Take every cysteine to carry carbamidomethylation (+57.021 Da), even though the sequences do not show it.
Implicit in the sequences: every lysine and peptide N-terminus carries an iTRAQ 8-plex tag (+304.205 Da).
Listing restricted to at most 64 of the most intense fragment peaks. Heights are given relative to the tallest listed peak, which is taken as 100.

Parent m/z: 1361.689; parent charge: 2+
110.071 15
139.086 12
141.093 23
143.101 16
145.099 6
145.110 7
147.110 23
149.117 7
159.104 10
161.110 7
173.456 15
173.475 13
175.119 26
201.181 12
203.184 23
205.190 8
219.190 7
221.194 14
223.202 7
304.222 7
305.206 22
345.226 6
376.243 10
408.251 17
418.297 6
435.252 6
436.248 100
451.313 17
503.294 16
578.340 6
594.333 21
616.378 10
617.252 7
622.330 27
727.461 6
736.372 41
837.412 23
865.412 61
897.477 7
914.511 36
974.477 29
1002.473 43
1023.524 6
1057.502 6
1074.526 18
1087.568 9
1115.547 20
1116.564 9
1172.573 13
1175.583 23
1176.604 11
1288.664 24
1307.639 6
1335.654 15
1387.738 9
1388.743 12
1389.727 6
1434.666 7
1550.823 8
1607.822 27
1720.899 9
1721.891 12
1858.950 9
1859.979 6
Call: MWNEHLGYVLTCPSNLGTGLR
Est. probability: 99%
PTMs: only the fixed ones
Molecular formula: C113[13C]7H188N33[15N]O34S2
Theoretical neutral mass: 2721.3674 Da
Cleavages seen: 16 of 20
Termini: one end was not made by the enzyme
Order taken from the database: P13-N15, G17-T18, G19-L20
Fragment ions:
110.071 15 Imm-H
139.086 12 ?
141.093 23 ?
143.101 16 ?
145.099 6 ?
145.110 7 ?
147.110 23 ?
149.117 7 ?
159.104 10 ?
161.110 7 ?
173.456 15 ?
173.475 13 ?
175.119 26 y1
201.181 12 ?
203.184 23 ?
205.190 8 ?
219.190 7 ?
221.194 14 ?
223.202 7 ?
304.222 7 ?
305.206 22 ?
345.226 6 y3
376.243 10 ?
408.251 17 a1
418.297 6 ?
435.252 6 ?
436.248 100 b1
451.313 17 ?
503.294 16 y5
578.340 6 ?
594.333 21 a2
616.378 10 y6
617.252 7 ?
622.330 27 b2
727.461 6 ?
736.372 41 b3
837.412 23 ?
865.412 61 b4
897.477 7 y9-NH3
914.511 36 y9
974.477 29 a5
1002.473 43 b5
1023.524 6 ?
1057.502 6 y10-NH3
1074.526 18 y10
1087.568 9 a6
1115.547 20 b6
1116.564 9 ?
1172.573 13 b7
1175.583 23 y11
1176.604 11 ?
1288.664 24 y12
1307.639 6 ?
1335.654 15 b8
1387.738 9 y13
1388.743 12 y13+i
1389.727 6 ?
1434.666 7 ?
1550.823 8 y14
1607.822 27 y15
1720.899 9 y16
1721.891 12 y16+i
1858.950 9 ?
1859.979 6 ?

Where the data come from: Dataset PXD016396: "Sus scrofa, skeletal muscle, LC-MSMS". The sample originates from Sus scrofa domesticus. The sample: run type: fraction series; strain: Duroc x Landrace x Large White crossbred; material: longissimus dorsi skeletal muscle; multiplexed diets: control (1.31% lysine), lysine deficiency (0.83% lysine), lysine rescue, pooled reference; fraction: 14. Enzyme: trypsin. Fragmentation: HCD; instrument: Orbitrap Fusion.